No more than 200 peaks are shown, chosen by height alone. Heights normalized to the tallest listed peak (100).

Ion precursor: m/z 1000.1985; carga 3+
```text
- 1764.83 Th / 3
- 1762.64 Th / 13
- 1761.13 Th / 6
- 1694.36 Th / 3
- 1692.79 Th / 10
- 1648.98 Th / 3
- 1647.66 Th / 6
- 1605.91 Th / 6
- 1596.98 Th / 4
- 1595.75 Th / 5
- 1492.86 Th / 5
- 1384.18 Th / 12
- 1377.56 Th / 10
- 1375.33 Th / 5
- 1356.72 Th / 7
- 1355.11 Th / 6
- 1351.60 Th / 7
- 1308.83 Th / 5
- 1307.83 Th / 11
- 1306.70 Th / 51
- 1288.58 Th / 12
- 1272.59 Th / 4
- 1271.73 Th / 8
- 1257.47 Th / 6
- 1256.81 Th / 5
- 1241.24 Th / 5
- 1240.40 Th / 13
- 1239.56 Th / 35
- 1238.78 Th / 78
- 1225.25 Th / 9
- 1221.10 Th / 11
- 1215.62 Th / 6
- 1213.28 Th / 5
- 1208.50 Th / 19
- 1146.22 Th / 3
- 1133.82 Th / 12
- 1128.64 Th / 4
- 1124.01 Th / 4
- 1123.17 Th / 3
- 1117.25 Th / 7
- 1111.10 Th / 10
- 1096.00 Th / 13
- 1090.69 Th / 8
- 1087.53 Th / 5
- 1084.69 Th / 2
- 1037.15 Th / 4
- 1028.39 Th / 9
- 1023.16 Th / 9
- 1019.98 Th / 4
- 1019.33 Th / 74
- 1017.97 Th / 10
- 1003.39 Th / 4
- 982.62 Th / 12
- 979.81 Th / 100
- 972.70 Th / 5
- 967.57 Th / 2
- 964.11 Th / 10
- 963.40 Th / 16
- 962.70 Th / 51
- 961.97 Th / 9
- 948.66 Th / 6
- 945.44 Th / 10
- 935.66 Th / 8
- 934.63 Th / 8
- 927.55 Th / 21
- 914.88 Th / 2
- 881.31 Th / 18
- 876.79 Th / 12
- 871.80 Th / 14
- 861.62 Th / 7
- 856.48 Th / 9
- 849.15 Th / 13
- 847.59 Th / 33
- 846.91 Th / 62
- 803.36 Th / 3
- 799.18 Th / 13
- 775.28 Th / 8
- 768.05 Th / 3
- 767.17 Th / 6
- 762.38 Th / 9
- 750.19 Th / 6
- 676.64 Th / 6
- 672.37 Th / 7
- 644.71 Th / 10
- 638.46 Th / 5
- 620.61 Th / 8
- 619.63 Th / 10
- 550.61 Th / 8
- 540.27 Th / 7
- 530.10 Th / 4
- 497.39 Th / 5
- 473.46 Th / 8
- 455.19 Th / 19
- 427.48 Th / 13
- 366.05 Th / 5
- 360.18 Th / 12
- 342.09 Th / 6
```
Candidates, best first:
- (tmt)-SATLC(cam)SLPSC(cam)PPFIPLNFEAT(-h2o)PIVR, leaning, 75%
Observed mass: 2997.574 Da
Peak annotations:
ion	m/z
a2	360.18
y6	638.46
y12^2	676.64
y13^2	750.19
b5	762.38
y15^2	846.91
b14^2	881.31
a7	934.63
b7	962.70
y18^2	1019.33
y9	1028.39
b9-H2O	1128.64
y11	1238.78
b10-H2O	1288.58
b10 or b22^2	1306.70
y15	1692.79
b14	1761.13

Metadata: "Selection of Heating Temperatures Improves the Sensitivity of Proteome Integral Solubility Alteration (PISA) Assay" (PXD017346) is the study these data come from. The biological material was derived from Homo sapiens. Conditions of this sample: material: cell line lysate. Proteins were subjected to digestion with trypsin. Peptides were fragmented with CID and the spectra were recorded on Orbitrap Fusion. Fragments were measured at unit resolution, so match them within 0.5 m/z.